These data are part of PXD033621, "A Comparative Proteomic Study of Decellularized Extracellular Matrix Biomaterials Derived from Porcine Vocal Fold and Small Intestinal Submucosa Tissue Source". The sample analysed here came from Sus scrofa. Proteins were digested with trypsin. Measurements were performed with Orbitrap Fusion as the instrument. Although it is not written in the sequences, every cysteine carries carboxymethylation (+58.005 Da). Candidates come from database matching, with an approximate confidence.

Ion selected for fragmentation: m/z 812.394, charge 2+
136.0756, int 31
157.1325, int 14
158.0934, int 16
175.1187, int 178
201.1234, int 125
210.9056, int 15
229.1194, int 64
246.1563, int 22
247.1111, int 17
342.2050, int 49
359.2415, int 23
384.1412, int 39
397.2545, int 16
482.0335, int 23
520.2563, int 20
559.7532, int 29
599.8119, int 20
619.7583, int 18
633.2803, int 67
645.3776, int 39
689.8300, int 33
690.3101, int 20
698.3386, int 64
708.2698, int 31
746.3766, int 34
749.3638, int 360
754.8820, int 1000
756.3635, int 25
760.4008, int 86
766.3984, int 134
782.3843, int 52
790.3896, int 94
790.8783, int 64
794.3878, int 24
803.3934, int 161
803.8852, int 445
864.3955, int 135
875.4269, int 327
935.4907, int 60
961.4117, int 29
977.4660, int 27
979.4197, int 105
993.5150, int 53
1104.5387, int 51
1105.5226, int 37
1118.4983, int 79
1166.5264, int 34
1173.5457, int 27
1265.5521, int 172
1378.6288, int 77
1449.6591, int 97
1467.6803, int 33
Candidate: DLLFRDDTQCLAR 99%
Chemical formula: C68H110N20O24S; Backbone bonds with an ion: 10 of 12; Neutral mass: 1622.773 Da; Order not shown by the fragments: F4-R5, T8-Q9
Explained peaks:
mz,ion
158.0934,y1-NH3
175.1187,y1
201.1234,a2
229.1194,b2
246.1563,y2
342.2050,b3
359.2415,y3
520.2563,y4
559.7532,y9-NH3++
633.2803,b10++
645.3776,b5
689.8300,b11++
698.3386,y11++
746.3766,y12-NH3++
749.3638,y6
754.8820,y12++
760.4008,b6
803.3934,prec-H2O++
803.8852,prec-NH3++
864.3955,y7
875.4269,b7
961.4117,y8-H2O
979.4197,y8
1104.5387,b9
1118.4983,y9-NH3
1265.5521,b10
1378.6288,b11
1449.6591,b12